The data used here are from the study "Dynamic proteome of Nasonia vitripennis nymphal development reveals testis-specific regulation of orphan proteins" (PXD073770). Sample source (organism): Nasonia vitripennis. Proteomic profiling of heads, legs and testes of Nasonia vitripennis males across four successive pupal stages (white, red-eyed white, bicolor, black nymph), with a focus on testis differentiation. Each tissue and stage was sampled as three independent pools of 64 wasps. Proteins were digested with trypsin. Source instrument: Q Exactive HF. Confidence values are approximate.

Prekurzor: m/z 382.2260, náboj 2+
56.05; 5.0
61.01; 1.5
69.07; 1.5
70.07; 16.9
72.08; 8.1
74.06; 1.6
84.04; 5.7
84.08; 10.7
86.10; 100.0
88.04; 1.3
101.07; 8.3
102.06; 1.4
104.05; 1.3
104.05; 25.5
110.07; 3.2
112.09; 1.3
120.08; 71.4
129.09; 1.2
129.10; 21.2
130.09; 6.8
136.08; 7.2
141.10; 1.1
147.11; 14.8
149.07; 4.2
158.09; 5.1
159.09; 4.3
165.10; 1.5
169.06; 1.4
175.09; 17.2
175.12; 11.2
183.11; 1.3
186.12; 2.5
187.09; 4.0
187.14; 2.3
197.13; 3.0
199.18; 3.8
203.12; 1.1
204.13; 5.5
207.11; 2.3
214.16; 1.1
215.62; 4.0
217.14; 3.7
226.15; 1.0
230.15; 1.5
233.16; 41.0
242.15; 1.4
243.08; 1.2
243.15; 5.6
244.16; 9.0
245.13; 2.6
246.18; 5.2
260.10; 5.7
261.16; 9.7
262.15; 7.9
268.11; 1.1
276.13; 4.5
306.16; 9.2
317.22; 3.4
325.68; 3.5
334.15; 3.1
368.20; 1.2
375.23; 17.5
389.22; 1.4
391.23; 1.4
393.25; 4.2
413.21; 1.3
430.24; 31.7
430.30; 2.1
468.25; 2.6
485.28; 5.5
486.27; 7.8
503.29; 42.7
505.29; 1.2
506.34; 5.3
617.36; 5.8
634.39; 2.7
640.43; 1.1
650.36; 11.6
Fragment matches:
175.12 → y1 +R
503.29 → y5
650.36 → y6 +F
325.68 → y6++
261.16 → b2 +IF
158.09 → y1-NH3
485.28 → y5-H2O
486.27 → y5-NH3
233.16 → a2
72.08 → immonium V
74.06 → immonium T
86.10 → immonium L/I
112.09 → immonium R-NH3
120.08 → immonium F
Assignment: IFAVTGR (medium, 70%)